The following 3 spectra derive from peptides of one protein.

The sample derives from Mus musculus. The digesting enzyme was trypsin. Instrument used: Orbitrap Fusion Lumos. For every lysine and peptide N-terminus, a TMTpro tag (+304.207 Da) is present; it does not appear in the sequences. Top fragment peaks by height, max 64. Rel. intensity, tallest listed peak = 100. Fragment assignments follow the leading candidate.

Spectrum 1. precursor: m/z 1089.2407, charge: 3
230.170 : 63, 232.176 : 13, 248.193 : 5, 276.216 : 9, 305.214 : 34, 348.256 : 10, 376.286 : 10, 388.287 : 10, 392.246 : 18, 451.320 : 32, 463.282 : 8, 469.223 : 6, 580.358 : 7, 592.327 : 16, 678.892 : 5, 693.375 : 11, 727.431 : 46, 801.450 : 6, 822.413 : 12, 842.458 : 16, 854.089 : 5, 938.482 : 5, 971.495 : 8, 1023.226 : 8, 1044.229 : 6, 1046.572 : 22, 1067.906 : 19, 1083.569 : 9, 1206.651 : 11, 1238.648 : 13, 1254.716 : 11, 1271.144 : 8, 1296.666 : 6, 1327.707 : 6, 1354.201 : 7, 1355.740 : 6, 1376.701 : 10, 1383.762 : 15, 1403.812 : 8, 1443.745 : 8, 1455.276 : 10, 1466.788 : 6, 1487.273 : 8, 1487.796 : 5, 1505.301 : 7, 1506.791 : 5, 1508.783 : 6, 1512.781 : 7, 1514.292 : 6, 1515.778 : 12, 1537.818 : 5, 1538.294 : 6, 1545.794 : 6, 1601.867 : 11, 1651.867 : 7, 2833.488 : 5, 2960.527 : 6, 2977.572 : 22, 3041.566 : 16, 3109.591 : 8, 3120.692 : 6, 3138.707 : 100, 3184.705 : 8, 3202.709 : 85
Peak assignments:
ion	m/z
y1 +K	451.320
y2 +E	580.358
y3 +F	727.431
y4 +D	842.458
y5 +E	971.495
y6 +K	1403.812
b1 +S	392.246
b2 +A	463.282
b3 +E	592.327
b4 +T	693.375
b5 +E	822.413
b6 +K	1254.716
b7 +E	1383.762
b8-CH4SO	1466.788
b8-H2O	1512.781
b10-CH4SO	1651.867
parent-CH4SO^3+	1067.906
parent-NH3^3+	1083.569
intact tag	305.214
What it could be:
1. SAETEKEM[Oxidation]ANM[Oxidation]KEDFEK (0.99)

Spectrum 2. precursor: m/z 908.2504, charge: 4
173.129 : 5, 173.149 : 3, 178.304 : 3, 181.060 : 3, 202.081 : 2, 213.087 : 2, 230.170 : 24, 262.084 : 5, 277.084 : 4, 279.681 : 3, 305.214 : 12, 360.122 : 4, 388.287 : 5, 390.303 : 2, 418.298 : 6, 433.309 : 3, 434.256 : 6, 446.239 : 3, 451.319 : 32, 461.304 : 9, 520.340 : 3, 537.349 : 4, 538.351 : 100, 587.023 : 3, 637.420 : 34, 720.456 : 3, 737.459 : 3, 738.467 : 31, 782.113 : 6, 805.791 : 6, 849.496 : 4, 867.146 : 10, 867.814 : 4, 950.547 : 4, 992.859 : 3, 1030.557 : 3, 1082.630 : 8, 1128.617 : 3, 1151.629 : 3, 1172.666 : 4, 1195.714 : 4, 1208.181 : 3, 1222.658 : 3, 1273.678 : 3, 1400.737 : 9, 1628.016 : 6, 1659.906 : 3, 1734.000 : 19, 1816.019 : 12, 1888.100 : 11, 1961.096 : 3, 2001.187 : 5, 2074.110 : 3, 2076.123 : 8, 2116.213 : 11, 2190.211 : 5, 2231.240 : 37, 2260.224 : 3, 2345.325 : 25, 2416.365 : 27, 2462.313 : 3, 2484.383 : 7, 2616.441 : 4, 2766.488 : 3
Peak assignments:
ion	m/z
y1 +K	451.319
y2 +S	538.351
y3 +V	637.420
y4 +T	738.467
b1 +E	434.256
b4 +KSE	1082.630
b5 +L	1195.714
b6 +K	1628.016
b7^3+ +M	587.023
b8 +E	1888.100
b9 +I	2001.187
b10 +D	2116.213
b11 +D	2231.240
b12^2+ +L	1172.666
b12^3+	782.113
b13^2+ +A	1208.181
b13^3+	805.791
b15 +SN	2616.441
y1-H2O	433.309
y2-H2O	520.340
y4-H2O	720.456
y5-H2O	849.496
y6-CH4SO	950.547
y8-CH4SO	1151.629
y9-CH4SO	1222.658
b14-H2O	2484.383
int(SN)	202.081
int(NM[Oxidation])	262.084
int(M[Oxidation]E)	277.084
intact tag	305.214
What it could be:
1. EKSELKMEIDDLASNM[Oxidation]ETVSK (0.95)

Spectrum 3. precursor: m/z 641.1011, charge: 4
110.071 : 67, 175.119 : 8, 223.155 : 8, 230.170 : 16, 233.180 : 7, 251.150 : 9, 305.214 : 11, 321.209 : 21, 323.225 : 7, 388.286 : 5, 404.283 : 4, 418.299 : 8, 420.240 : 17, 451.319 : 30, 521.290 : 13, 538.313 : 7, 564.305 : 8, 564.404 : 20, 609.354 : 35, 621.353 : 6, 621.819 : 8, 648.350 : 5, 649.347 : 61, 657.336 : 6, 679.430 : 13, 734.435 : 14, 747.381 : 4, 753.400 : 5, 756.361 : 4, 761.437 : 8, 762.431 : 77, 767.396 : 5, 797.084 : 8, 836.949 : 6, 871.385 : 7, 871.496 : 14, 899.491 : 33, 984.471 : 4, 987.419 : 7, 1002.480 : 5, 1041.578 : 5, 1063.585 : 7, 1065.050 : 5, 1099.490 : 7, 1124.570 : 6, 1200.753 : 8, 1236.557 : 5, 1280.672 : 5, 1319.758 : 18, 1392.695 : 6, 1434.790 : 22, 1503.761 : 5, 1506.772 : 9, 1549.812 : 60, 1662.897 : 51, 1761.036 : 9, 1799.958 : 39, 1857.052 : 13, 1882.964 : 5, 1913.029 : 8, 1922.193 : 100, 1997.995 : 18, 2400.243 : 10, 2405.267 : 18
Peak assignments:
ion	m/z
y1 +K	451.319
y2 +L	564.404
y3 +D	679.430
y9	1319.758
y10 +D	1434.790
y11 +D	1549.812
y12 +L	1662.897
y13 +H	1799.958
y14 +L	1913.029
b1 +D	420.240
b2 +T	521.290
b3 +Q	649.347
b4 +L	762.431
b5 +H	899.491
b7^2+ +LD	564.305
b8^2+ +D	621.819
b9^2+ +A	657.336
b14	1882.964
b15 +D	1997.995
a3	621.353
a4	734.435
a5	871.496
int(LH-CO)	223.155
int(LH)	251.150
Imm-H	110.071
intact tag	305.214
What it could be:
1. DTQLHLDDALRGQDDLK (0.99)

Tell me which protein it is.
Myosin-4 (Myh4, Q5SX39).